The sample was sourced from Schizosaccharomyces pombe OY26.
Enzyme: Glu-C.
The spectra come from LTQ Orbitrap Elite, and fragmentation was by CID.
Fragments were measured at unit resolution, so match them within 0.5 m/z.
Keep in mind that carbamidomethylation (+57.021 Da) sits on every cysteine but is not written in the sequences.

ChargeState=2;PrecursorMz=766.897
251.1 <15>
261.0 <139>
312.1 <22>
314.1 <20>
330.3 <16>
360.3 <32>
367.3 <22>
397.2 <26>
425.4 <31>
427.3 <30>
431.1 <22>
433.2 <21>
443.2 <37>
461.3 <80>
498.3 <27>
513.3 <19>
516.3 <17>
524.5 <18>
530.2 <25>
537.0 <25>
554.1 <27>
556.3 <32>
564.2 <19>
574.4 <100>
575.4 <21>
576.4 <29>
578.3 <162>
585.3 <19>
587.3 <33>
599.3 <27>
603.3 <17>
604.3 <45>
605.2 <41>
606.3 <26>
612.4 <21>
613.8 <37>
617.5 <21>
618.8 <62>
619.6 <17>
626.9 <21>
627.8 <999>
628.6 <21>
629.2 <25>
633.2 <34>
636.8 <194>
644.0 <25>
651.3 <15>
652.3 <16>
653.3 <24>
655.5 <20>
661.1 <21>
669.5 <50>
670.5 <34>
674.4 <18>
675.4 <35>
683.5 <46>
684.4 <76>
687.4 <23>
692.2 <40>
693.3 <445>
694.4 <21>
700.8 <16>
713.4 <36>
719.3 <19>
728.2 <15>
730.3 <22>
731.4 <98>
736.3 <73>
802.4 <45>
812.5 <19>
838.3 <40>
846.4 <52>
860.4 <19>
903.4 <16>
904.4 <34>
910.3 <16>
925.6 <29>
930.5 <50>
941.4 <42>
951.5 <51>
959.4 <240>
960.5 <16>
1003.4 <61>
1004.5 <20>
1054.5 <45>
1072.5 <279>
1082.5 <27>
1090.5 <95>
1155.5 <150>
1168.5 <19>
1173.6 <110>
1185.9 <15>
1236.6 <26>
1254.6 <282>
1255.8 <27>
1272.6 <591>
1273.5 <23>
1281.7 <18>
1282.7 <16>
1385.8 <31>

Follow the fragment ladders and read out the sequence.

The neutral mass calculated from the precursor m/z 766.897 and charge 2+ is 1531.779 Da.

From a start of water plus a proton (19.018), the y ions read from the C-terminal end:
y2 261.0: +242.0 = possibly E + L/I, or K/Q + N
y3 360.3: +99.3 = V
y4 461.3: +101.0 = T
y5 574.4: +113.1 = L/I
y6 687.4: +113.0 = L/I
y7 802.4: +115.0 = D
y8 930.5: +128.1 = K/Q
y9 1090.5: +160.0 = C(+57.02)
Final y -> MH+: 442.3 = residues not identified by this step

b series (read from the N-terminus; start 1.007, a proton):
b(n) 731.4: +730.4 = residues not identified by this step
b(n) 846.4: +115.0 = D
b(n) 959.4: +113.0 = L/I
b(n) 1072.5: +113.1 = L/I
b(n) 1173.6: +101.1 = T
b(n) 1272.6: +99.0 = V
b(n) 1385.8: +113.2 = L/I
Step from the last b ion to MH+ less water: 129.0 = E

Result: {442.3}C(K/Q)DLLTVLE, incomplete where a mass is shown. Leu and Ile weigh the same, so both are written L.

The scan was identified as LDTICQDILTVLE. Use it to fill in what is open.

Gap 442.3 -> LDTI (442.243)
Total: 1531.780 Da calculated, 1531.779 Da from the precursor.

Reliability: 0.99
Peak identities:
m/z 1272.6: b(11)
m/z 1254.6: b(11)-18
m/z 1072.5: b(9)
m/z 959.4: b(8)
m/z 1155.5: b(10)-18
m/z 261.0: y(2)
m/z 1173.6: b(10)
m/z 574.4: y(5)
m/z 731.4: b(6)
m/z 1090.5: y(9)
m/z 461.3: y(4)
m/z 846.4: b(7)
m/z 669.5: y(6)-18
m/z 930.5: y(8)
m/z 1054.5: b(9)-18
m/z 802.4: y(7)
m/z 941.4: b(8)-18
m/z 713.4: b(6)-18
m/z 556.3: y(5)-18
m/z 360.3: y(3)
m/z 1385.8: b(12)
m/z 1273.5: b(11) M+1
m/z 687.4: y(6)
m/z 312.1: b(3)-18
m/z 960.5: b(8) M+1